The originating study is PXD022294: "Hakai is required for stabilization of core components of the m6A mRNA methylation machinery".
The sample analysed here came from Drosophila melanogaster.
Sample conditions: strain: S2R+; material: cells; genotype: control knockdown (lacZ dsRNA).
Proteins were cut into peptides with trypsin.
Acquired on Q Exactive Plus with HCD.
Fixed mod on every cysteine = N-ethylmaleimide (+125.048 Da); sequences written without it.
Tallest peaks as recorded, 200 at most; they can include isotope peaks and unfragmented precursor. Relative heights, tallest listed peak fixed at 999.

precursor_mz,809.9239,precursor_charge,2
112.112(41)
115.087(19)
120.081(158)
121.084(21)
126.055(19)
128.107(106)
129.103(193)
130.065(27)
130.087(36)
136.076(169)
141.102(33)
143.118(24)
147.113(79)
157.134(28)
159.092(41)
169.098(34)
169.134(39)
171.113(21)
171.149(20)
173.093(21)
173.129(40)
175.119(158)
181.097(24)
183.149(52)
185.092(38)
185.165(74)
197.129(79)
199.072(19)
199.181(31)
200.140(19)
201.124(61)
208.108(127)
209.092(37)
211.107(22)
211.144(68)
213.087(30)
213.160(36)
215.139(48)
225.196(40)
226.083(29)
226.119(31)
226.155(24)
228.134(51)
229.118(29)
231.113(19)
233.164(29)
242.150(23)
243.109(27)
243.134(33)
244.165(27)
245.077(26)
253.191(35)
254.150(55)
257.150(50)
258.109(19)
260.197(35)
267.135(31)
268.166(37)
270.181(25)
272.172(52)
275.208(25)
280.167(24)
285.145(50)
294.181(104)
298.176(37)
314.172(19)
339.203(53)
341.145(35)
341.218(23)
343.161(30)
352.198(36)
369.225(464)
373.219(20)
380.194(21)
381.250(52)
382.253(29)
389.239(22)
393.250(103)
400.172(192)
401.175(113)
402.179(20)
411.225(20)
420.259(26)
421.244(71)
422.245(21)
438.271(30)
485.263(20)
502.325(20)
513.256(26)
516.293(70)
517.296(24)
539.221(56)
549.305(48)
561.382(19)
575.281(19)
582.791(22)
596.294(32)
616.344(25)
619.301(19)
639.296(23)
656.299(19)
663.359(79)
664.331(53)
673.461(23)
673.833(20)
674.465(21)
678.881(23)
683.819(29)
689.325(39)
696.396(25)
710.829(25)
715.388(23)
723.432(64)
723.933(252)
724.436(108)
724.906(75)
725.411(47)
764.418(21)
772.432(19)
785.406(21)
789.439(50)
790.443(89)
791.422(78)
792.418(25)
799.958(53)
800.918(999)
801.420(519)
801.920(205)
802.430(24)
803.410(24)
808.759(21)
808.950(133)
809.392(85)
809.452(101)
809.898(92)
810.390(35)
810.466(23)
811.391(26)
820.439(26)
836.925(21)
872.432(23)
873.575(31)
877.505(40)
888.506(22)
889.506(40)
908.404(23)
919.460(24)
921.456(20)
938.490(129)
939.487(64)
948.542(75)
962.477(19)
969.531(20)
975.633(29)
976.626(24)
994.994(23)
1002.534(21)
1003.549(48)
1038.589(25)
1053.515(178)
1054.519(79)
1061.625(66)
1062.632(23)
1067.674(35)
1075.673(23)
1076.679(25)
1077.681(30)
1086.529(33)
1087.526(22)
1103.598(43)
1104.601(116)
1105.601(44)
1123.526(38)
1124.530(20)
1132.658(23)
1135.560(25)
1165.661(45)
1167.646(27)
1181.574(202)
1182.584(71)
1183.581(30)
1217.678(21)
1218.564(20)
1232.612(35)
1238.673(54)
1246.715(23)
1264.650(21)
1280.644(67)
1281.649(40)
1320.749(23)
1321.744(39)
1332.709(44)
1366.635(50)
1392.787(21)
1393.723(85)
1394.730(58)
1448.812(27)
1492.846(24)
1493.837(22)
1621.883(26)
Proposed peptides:
1) QPIVQDFQFFPPR, probability 99%
Share of listed intensity explained: 44%; Bonds covered: 11 of 12; Protein match: Chromatin-remodeling complex ATPase chain Iswi (Iswi, Q24368); Precursor neutral mass: 1617.833 Da; Order not shown by the fragments: Q1-P2
Fragment ions:
imm(F)	120.081
imm(F) isotope	121.084
y1	175.119
int. PI-CO	183.149
int. IV-CO	185.165
int. VQ-CO	200.140
b2-H2O	208.108
b2-NH3	209.092
int. PI	211.144
int. IV	213.160
b2	226.119
int. VQ	228.134
y2	272.172
b3	339.203
int. IVQ	341.218
int. VQD	343.161
y3-NH3	352.198
y3	369.225
b4-H2O	420.259
b4-NH3	421.244
b4-NH3 isotope	422.245
b4	438.271
y4	516.293
y4 isotope	517.296
b5-NH3	549.305
y5	663.359
b6-NH3	664.331
y6	791.422
precursor-H2O++	800.918
precursor-H2O++ isotope	801.420
precursor-H2O++ 2nd isotope	801.920
y7-NH3	921.456
y7	938.490
y7 isotope	939.487
y8	1053.515
y8 isotope	1054.519
b9-NH3	1086.529
b9-NH3 isotope	1087.526
y9	1181.574
y9 isotope	1182.584
y9 2nd isotope	1183.581
b10-H2O	1232.612
y10	1280.644
y10 isotope	1281.649
y11	1393.723
y11 isotope	1394.730